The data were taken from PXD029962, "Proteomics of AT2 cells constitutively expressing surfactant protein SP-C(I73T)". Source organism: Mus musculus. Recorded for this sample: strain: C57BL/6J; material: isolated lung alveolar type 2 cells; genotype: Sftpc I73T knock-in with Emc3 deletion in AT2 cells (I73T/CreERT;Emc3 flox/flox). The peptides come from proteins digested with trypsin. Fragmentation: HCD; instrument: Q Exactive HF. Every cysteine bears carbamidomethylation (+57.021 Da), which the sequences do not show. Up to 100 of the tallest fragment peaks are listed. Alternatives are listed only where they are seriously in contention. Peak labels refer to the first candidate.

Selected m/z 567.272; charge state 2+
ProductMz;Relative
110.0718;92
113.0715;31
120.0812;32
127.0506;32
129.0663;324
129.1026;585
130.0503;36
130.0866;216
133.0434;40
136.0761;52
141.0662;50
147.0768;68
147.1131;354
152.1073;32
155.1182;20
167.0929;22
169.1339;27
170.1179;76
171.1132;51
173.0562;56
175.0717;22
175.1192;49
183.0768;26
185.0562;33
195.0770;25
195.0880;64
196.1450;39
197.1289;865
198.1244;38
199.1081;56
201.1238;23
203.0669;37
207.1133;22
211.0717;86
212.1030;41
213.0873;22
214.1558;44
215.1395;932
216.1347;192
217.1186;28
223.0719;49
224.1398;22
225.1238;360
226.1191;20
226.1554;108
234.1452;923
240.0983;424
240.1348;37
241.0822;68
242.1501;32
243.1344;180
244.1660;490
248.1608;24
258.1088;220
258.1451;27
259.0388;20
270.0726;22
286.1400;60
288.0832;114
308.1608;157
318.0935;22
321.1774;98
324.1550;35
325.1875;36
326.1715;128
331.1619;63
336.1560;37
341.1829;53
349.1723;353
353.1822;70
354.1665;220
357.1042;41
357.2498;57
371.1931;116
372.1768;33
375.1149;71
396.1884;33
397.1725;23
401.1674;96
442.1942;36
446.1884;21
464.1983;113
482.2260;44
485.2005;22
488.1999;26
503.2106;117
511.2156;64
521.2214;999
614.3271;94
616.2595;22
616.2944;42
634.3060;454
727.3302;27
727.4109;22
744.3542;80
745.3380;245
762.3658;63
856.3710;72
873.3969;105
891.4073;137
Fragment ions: [(129.10, "y1-H2O"), (130.09, "y1-NH3"), (147.11, "y1"), (171.11, "internal IG"), (173.06, "internal GD"), (175.07, "internal DS-CO"), (185.06, "internal DS-H2O"), (203.07, "internal DS"), (214.16, "internal QI-CO"), (215.14, "a2"), (216.13, "y2-H2O"), (217.12, "y2-NH3"), (225.12, "b2-H2O"), (234.15, "y2"), (240.10, "internal EQ-H2O"), (242.15, "internal QI"), (243.13, "b2"), (258.11, "internal EQ"), (286.14, "internal IGD"), (288.08, "internal GDD"), (318.09, "internal DDS"), (331.16, "y3-H2O"), (349.17, "y3"), (353.18, "internal LEQ-H2O"), (354.17, "b3-H2O"), (371.19, "internal LEQ"), (372.18, "b3"), (375.11, "internal GDDS"), (401.17, "internal IGDD"), (446.19, "y4-H2O"), (464.20, "y4"), (482.23, "b4-H2O"), (503.21, "y5-H2O"), (521.22, "y5"), (616.29, "y6-H2O"), (634.31, "y6"), (744.35, "y7-H2O"), (745.34, "y7-NH3"), (762.37, "y7"), (873.40, "y8-H2O"), (891.41, "y8")]
Best match: ELEQIGDDSK
How sure: firm, 99%
Mods: none
Chemical formula: C46H76N12O21
Monoisotopic mass: 1132.5248 Da
Share of listed intensity explained: 66%
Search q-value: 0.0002
Protein match: Cingulin (Cgn, P59242)
Organism: Mus musculus
Measured neutral mass: 1132.529 Da
Residues whose order the peaks leave open: E1-L2